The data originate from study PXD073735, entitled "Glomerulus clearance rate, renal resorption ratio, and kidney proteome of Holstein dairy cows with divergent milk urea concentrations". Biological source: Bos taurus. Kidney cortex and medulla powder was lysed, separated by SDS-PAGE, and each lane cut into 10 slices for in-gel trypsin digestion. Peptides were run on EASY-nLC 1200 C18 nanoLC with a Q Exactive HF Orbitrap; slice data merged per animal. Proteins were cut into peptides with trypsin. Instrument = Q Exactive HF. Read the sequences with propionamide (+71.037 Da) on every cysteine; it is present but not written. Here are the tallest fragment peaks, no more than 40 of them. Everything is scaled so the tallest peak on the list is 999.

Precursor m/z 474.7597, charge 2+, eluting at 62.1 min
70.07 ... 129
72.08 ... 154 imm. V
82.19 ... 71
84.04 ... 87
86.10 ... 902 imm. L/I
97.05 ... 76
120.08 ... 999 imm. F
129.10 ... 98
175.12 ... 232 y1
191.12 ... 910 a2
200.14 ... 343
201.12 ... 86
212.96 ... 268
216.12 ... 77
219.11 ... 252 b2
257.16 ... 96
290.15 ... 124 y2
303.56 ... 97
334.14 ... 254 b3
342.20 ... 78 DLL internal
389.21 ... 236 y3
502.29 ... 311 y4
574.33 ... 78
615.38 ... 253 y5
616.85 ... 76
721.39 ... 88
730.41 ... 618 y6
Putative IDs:
* AFDLLVDR (0.99)
Calculated mass: 947.5076 Da
Mass error: -2.9 ppm
Share of listed intensity explained: 76%
Cleavages seen: 6 of 7
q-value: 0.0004
From protein: NADH dehydrogenase [ubiquinone] 1 beta subcomplex subunit 10 (NDUFB10, Q02373)
Protein positions: 36-43